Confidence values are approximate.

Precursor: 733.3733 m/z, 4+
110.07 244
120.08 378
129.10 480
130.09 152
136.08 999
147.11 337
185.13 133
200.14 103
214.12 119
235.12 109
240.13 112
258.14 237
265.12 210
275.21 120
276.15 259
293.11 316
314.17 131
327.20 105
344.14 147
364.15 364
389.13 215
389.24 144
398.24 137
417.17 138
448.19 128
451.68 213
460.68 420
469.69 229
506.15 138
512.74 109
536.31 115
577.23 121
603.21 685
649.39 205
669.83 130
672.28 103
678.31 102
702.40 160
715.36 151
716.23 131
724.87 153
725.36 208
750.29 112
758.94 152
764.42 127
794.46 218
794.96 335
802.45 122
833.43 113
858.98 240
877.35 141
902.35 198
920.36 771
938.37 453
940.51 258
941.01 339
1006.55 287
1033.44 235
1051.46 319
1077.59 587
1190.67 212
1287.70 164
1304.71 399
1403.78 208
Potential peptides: {"[+42.0106]-YHPHGDTSIYEALVNIANKDLFIEK as its M+1 isotope": "90%"}
Modifications: acetylation on the N-terminus
Formula: C134H201N33O41
Calculated mass: 2928.4658 Da
Matched intensity: 59%
Cleavages seen: 15 of 24
Neutral mass: 2929.464 Da (M+1 peak)
Order taken from the database: Y1-I9, N18-K19
What each peak is: 136.08 = immonium Y | 1077.59 = y9 | 129.10 = y1-H2O | 1304.71 = y11 | 120.08 = immonium F | 364.15 = internal YEA | 941.01 = y16++ M+1 | 147.11 = y1 | 794.96 = y14++ M+1 | 293.11 = internal YE | 1006.55 = y8 | 276.15 = y2 | 940.51 = y16++ | 110.07 = immonium H | 858.98 = y15++ | 258.14 = y2-H2O | 794.46 = y14++ | 1190.67 = y10 | 265.12 = internal YE-CO | 1403.78 = y12 | 649.39 = y5 | 1287.70 = y11-NH3 | 702.40 = y12++ | 130.09 = y1-NH3 | 758.94 = y13++ | 389.24 = y3 | 398.24 = internal ALVN | 185.13 = internal AL | 314.17 = internal EAL | 448.19 = b11+++ | 764.42 = y6 | 214.12 = internal VN | 536.31 = y4 | 235.12 = internal HP | 327.20 = internal LVN

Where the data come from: Organism: Borreliella burgdorferi. Sample details: run type: fraction series; strain: B31-5A4; extract: total proteome, high pH reversed-phase fractionation; fraction: fraction 9.